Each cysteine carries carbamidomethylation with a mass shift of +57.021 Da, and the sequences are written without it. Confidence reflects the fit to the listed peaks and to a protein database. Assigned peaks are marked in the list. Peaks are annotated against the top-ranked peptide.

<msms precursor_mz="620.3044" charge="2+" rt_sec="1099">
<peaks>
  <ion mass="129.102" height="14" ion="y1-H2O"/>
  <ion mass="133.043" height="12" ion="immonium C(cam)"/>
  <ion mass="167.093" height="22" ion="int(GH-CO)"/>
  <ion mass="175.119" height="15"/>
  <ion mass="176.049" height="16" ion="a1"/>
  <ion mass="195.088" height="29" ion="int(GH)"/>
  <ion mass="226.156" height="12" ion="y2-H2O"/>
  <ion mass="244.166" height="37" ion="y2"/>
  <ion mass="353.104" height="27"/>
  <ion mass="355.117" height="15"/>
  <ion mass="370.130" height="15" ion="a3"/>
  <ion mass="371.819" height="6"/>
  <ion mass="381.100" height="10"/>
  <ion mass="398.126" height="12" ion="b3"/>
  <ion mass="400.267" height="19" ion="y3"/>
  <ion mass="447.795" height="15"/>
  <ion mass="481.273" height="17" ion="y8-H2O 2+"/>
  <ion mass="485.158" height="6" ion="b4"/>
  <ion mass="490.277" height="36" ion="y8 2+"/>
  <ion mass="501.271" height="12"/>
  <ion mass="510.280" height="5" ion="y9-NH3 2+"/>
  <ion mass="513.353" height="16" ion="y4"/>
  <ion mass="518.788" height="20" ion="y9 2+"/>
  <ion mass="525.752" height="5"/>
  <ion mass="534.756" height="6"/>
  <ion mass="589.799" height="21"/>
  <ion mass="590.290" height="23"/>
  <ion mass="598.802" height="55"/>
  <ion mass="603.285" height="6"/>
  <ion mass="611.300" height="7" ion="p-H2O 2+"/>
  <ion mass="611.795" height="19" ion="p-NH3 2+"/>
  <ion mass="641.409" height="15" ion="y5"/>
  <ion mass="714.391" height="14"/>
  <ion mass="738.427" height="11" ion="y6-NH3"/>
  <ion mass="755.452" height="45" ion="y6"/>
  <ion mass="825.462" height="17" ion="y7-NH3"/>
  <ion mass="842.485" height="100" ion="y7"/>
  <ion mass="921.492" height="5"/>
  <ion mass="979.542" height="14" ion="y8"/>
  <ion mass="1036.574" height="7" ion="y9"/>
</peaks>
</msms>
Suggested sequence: (carb)-CGHSNQLRPK (90%)
Mods: carbamylation on the N-terminus
Molecular formula: C49H82N20O16S
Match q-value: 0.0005
Source protein: Ubiquitin-ribosomal protein eL40z fusion protein (RPL40A, B9DHA6)
Residues whose order the peaks leave open: P9-K10

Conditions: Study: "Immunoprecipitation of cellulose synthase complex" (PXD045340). The sample was taken from Arabidopsis thaliana. The sample: material: seedlings; genotype: expressing LTi6b-GFP; treatment: control bait LTi6b-GFP; time: 10 days old; extract: GFP-Trap immunoprecipitation, on-bead trypsin digest. Enzymatic digestion was performed using trypsin. Acquisition details: instrument Q Exactive, fragmentation HCD.